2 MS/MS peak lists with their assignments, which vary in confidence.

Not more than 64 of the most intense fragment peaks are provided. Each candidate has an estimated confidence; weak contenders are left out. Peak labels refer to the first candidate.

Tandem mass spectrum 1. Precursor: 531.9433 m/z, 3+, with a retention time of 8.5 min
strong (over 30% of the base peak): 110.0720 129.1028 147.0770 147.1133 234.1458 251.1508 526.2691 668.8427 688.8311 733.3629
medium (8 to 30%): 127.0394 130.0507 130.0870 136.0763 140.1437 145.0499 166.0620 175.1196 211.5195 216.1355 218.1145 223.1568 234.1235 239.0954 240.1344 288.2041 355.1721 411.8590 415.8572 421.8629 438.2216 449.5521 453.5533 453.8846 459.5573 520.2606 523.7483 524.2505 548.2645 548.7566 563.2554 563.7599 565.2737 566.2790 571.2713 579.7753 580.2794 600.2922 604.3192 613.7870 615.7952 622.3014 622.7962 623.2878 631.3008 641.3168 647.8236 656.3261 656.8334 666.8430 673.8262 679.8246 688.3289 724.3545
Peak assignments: y1 147.11; y2 234.15; y11^2+ 604.32; y12^2+ 668.84; y13^2+ 733.36; b11^2+ 631.30; b13^2+ 724.35; y1-H2O 129.10; y1-NH3 130.09; y2-H2O 216.14; b2-H2O 240.13; b11-H2O^2+ 622.30; b11-NH3^2+ 622.80; precursor-NH3^3+ 526.27
Matches:
1) KEEESVRTQSSVSK (0.90)
Mods: none
Explained intensity: 36%
Cleavages seen: 6 of 13
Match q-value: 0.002
Taxon: Homo sapiens

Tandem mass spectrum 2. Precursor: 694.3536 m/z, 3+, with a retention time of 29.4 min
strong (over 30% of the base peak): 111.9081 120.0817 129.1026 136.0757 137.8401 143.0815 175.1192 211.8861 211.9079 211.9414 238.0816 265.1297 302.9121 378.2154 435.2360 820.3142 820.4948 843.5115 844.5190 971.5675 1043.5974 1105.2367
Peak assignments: no assignments
Matches: none found

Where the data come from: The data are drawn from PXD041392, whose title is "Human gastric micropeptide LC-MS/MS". The sample is from Homo sapiens. Peptides were generated by digestion with trypsin. Spectra from Orbitrap Fusion Lumos.